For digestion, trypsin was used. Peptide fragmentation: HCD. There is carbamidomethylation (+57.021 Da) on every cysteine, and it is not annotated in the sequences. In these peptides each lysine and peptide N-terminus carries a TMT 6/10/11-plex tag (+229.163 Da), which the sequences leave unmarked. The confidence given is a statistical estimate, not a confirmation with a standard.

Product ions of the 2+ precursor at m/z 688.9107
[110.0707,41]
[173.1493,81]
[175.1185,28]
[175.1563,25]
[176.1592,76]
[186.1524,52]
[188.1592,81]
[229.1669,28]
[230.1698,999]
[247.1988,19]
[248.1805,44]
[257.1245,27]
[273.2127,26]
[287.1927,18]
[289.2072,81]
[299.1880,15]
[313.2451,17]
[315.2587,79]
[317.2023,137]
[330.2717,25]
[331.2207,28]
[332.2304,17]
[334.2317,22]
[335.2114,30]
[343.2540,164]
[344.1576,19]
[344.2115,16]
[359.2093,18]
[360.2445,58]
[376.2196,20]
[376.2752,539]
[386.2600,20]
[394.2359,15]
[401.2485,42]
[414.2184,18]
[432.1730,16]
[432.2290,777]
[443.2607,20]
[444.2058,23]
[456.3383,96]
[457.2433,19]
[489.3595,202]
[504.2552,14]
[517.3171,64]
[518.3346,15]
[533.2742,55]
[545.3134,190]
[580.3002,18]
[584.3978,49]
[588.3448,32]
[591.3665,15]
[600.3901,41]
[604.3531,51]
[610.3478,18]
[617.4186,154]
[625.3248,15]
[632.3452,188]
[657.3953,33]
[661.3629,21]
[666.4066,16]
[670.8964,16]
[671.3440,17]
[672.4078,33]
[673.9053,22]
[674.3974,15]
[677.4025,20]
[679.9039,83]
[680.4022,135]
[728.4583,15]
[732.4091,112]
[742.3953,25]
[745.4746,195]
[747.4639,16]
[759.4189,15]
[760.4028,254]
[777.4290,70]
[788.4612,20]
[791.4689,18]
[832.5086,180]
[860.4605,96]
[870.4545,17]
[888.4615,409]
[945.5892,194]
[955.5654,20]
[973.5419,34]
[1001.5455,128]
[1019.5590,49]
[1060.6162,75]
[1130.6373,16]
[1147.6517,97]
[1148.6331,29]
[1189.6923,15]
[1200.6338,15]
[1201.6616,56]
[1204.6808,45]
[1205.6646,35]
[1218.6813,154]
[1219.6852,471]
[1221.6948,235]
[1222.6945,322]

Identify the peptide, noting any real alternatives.
SDLSGAQIK 99%

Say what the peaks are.
- intact tag, 230.1698
- b2, 432.2290
- y1, 376.2752
- b7, 888.4615
- b6, 760.4028
- y2, 489.3595
- y5, 745.4746
- y7, 945.5892
- b3, 545.3134
- b4, 632.3452
- y6, 832.5086
- y3, 617.4186
- b1, 317.2023
- p-NH3++, 680.4022
- b8, 1001.5455
- a6, 732.4091
- p-H2O++, 679.9039
- a1, 289.2072
- y8, 1060.6162
- a3, 517.3171
- a4, 604.3531
- y3-NH3, 600.3901
- int. GAQ, 257.1245
- b6-H2O, 742.3953
- int. SGAQ, 344.1576
- b2-H2O, 414.2184
- b7-H2O, 870.4545

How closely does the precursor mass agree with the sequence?
Expected m/z 688.9111; deviation -0.6 ppm.

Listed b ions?
b1, b2, b3, b4, b6, b7 and b8.